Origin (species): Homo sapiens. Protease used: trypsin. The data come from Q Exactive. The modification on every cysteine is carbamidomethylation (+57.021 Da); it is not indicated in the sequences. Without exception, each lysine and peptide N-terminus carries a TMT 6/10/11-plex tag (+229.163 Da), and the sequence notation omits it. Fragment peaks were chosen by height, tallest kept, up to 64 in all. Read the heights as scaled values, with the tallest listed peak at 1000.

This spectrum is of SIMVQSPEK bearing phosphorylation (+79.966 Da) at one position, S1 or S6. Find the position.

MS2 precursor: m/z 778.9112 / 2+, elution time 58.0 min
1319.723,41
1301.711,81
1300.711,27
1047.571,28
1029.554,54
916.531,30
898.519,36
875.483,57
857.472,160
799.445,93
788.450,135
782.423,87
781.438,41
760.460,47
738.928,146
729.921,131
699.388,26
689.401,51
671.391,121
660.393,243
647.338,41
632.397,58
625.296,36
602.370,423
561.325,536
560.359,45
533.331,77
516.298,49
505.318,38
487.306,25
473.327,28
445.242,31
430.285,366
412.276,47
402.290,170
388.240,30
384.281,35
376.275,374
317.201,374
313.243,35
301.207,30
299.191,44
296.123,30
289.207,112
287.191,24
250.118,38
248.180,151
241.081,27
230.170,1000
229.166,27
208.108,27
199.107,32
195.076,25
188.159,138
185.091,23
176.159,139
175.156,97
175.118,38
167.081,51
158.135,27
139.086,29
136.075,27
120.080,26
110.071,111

For b1 at 317.201, b2 at 430.285 and b3 at 561.325, S6 gives a match and placement on S1 gives none. S6 carries the modification: SIMVQS[Phospho]PEK.

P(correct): 0.99
Assignments: tag ion = 230.17; b3 = 561.33; y3 = 602.37; b1 = 317.20; y1 = 376.28; b2 = 430.29; b4 = 660.39; a2 = 402.29; b6-H3PO4 = 857.47; b5 = 788.45; precursor-H3PO4²⁺ = 729.92; y4-H3PO4 = 671.39; a1 = 289.21; y5-H3PO4 = 799.45; a3 = 533.33; a4 = 632.40; y7-H3PO4 = 1029.55; a5 = 760.46; b2-H2O = 412.28; y2 = 505.32; y6-H3PO4 = 898.52; y2-H2O = 487.31